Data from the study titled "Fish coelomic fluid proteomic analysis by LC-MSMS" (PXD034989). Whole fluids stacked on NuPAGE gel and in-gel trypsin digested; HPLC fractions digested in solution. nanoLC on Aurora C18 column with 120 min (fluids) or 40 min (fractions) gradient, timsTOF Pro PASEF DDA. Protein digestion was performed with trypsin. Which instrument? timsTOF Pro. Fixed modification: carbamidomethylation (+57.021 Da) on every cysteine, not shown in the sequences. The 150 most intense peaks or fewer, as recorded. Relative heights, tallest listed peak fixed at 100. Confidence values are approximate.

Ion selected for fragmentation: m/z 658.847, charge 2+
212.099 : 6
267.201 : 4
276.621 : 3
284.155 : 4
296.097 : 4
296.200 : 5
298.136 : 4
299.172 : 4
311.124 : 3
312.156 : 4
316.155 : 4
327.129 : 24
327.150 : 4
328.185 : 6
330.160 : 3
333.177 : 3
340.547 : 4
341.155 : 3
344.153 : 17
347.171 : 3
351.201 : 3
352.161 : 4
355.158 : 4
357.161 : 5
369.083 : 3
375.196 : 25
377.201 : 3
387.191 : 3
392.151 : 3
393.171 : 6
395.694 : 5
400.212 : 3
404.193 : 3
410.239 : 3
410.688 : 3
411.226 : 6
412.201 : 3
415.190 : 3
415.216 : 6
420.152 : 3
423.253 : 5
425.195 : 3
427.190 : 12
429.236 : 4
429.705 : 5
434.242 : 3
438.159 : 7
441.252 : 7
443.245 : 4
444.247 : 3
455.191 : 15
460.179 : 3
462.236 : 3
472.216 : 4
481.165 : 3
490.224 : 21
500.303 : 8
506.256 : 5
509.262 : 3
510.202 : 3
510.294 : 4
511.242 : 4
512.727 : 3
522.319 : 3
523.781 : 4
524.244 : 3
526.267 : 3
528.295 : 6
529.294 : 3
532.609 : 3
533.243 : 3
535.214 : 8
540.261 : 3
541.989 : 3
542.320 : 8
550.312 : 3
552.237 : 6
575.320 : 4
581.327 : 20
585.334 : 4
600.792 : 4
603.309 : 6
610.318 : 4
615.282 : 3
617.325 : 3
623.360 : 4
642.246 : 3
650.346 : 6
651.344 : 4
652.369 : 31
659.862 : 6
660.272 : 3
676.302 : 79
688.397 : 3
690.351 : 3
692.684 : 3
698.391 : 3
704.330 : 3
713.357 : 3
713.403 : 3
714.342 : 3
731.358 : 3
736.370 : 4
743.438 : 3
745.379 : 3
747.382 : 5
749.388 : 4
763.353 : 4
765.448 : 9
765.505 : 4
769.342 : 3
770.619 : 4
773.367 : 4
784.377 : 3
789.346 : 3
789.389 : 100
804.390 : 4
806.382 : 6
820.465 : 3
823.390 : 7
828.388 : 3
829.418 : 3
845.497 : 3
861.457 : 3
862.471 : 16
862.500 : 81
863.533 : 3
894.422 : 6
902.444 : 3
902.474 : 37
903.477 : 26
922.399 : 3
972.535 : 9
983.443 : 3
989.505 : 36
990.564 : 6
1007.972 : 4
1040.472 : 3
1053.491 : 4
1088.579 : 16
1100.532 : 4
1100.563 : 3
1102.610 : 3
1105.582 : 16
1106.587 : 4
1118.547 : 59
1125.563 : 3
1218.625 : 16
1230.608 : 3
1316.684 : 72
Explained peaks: 375.196 is y3 +AER, 490.224 is y4 +D, 676.302 is y5 +W, 789.389 is y6 +L, 902.474 is y7 +L, 989.505 is y8 +S, 1118.547 is y9 +E, 328.185 is b3 +VVE, 415.216 is b4 +S, 528.295 is b5 +L, 472.216 is y4-H2O, 1100.532 is y9-H2O, 600.792 is y10-NH3 2+, 510.294 is b5-H2O, 500.303 is a5, 1316.684 is parent, 429.236 is VESL internal, 443.245 is ESLL internal, 529.294 is b5 isotope, 903.477 is y7 isotope
Match: VVESLLWDAER [99%]
Modified residues: none
Formula: C59H93N15O19
Monoisotopic mass: 1315.6772 Da
Neutral mass: 1315.679 Da
Stretches of unproven order: A9-R11